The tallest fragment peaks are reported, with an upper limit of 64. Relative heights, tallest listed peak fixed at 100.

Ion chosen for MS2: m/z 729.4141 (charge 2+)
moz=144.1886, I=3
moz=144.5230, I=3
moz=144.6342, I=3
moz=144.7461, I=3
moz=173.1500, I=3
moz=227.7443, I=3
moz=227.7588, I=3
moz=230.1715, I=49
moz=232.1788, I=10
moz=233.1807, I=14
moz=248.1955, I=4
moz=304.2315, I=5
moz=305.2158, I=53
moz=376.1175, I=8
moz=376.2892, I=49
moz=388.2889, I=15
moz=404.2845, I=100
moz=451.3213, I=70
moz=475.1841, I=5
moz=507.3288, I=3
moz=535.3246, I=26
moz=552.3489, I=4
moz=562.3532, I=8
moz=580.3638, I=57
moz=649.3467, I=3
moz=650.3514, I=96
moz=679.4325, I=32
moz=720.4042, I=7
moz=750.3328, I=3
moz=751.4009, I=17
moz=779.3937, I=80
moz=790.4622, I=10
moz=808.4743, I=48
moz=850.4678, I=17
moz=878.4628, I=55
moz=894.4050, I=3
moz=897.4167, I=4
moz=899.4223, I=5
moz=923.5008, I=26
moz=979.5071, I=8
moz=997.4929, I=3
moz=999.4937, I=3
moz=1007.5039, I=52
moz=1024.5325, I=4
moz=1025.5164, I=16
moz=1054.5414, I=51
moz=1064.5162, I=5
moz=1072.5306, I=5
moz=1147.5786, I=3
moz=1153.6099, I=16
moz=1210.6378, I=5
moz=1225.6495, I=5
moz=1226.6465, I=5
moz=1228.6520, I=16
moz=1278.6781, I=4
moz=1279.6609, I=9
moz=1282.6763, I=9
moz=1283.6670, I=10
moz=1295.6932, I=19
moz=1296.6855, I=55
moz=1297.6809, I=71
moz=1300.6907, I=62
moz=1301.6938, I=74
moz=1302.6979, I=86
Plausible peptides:
#1 [+304.2071]-VMDEVEK[+304.2071] (prob. 0.99)
Modifications: a TMTpro tag on the N-terminus and a TMTpro tag on K7; Molecular formula: C51[13C]14H110N10[15N]4O20S; Intensity explained: 58%; Bond coverage: 6 of 6; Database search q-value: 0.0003; Neutral mass: 1456.814 Da
Peak labels: 404.2845 b1; 650.3514 b3; 779.3937 b4; 451.3213 y1; 580.3638 y2; 878.4628 b5; 305.2158 whole tag; 1007.5039 b6; 1054.5414 y6; 376.2892 a1; 808.4743 y4; 679.4325 y3; 923.5008 y5; 535.3246 b2; 850.4678 a5; 751.4009 a4; 790.4622 y4-18; 376.1175 internal-MDE; 979.5071 a6; 562.3532 y2-18; 720.4042 prec-18^2; 475.1841 internal-MDEV; 507.3288 a2

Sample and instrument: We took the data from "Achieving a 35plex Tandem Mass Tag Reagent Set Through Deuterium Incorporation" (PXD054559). The sample comes from Homo sapiens. Experimental condition: material: cells. The sample was digested using trypsin. Note that fragmentation was by HCD.